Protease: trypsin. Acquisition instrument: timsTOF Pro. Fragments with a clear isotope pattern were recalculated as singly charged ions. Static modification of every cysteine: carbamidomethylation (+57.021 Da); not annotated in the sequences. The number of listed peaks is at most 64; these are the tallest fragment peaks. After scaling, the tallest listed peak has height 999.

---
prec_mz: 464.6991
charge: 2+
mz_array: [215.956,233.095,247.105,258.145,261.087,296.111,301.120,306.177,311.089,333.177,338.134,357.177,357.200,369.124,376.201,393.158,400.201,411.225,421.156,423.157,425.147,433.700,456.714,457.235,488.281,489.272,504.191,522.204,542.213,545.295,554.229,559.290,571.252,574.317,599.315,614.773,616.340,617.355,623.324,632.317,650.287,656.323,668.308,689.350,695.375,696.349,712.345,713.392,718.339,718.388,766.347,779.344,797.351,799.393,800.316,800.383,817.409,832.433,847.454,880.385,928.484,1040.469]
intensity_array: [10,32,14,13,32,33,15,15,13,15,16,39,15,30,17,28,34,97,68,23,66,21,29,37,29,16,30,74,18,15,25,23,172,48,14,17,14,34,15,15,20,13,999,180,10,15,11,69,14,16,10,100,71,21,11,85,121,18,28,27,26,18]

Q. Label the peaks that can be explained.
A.
- 411.225: y3
- 571.252: y4
- 668.308: y5
- 797.351: y6
- 261.087: b2
- 554.229: y4-NH3
- 779.344: y6-H2O
- 233.095: a2
- 421.156: int PCY
- 425.147: int CYT
- 522.204: int PCYT

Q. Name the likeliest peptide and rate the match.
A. MEPCYTK
Confidence in the match: probable

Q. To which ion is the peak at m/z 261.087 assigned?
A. The peak at m/z 261.087 comes from b2, that is, the first 2 residues (ME), charge 1+.

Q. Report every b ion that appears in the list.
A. b2.

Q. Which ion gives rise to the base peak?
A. For m/z 668.308, the assignment is y5: the last 5 residues (PCYTK), charge 1+.

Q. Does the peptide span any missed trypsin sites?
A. Count: 0.